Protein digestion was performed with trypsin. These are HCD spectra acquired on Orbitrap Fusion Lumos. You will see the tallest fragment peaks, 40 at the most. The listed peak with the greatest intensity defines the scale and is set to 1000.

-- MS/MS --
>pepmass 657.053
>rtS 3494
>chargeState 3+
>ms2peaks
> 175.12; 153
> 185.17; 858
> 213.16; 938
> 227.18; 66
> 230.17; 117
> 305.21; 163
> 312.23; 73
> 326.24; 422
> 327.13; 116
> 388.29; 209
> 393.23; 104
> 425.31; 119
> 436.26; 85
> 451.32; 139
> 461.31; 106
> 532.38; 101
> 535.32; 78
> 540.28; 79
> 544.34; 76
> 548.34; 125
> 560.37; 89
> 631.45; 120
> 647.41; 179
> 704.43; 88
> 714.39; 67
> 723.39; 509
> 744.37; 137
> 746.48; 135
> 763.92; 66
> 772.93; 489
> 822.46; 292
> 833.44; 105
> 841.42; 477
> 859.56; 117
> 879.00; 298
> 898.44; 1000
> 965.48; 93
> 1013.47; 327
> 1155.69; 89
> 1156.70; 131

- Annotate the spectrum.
    175.12 y1 +R
  540.28 y4 +YTT
  744.37 y6 +GF
  841.42 y7 +P
  898.44 y8 +G
  1013.47 y9 +D
  723.39 y10^2 +K[TMTpro]
  772.93 y11^2 +V
  822.46 y12^2 +V
  879.00 y13^2 +I
  213.16 b2 +VI
  326.24 b3 +I
  425.31 b4 +V
  714.39 y10-18^2
  763.92 y11-18^2
  185.17 a2
  227.18 int II
  312.23 int IVV
  327.13 int DGPG
  532.38 int VK[TMTpro]
  548.34 int K[TMTpro]D
  631.45 int VVK[TMTpro]
  647.41 int VK[TMTpro]D
  704.43 int VK[TMTpro]DG
  746.48 int VVK[TMTpro]D
  305.21 tag ion

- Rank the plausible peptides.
  VIIVVK[TMTpro]DGPGFYTTR
Certainty: 99%